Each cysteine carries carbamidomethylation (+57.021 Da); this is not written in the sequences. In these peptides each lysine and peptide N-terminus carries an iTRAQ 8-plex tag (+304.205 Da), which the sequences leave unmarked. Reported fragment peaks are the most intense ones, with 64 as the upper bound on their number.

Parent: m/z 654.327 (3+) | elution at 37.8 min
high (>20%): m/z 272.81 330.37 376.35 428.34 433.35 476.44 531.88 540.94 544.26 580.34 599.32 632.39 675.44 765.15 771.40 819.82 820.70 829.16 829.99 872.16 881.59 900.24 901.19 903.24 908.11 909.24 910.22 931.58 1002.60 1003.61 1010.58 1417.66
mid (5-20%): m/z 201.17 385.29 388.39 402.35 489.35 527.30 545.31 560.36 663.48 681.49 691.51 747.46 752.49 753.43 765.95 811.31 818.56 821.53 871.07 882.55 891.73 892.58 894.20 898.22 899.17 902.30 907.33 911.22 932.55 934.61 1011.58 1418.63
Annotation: 544.26 [y4], 272.81 [y4++], 330.37 [y5++], 476.44 [y7++], 540.94 [y8++], 691.51 [y11++], 765.15 [y12++], 433.35 [b1], 580.34 [b2], 681.49 [b3], 752.49 [b4], 881.59 [b5], 1010.58 [b6], 1417.66 [b9], 894.20 [b12++], 428.34 [y3-NH3], 527.30 [y4-NH3], 663.48 [b3-H2O], 545.31 [y4 isotope], 882.55 [b5 isotope], 1011.58 [b6 isotope], 1418.63 [b9 isotope]
Best hit: QFTAEEYEDVNRR, almost certain
Elemental formula: C77[13C]7H129N24[15N]O29 | Share of listed intensity explained: 37% | Backbone bonds with an ion: 9 of 12 | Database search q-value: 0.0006 | Protein: Phospholipid-transporting ATPase (Atp11b, A0A8I6ATU1) | Protein positions: 649-661 | Precursor neutral mass: 1959.959 Da | Order taken from the database: Y7-E8, V10-R12

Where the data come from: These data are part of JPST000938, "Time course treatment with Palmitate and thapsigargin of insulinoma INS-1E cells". Source organism: Rattus rattus. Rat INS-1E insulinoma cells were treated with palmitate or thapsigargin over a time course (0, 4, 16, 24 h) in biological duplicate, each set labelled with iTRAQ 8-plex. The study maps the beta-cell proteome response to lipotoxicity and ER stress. Conditions of this sample: material: INS-1E insulinoma cells; strain: INS-1E. The digesting enzyme was trypsin. Acquired on LTQ Orbitrap Velos with CID. MS2 resolution: low (0.5 m/z tolerance).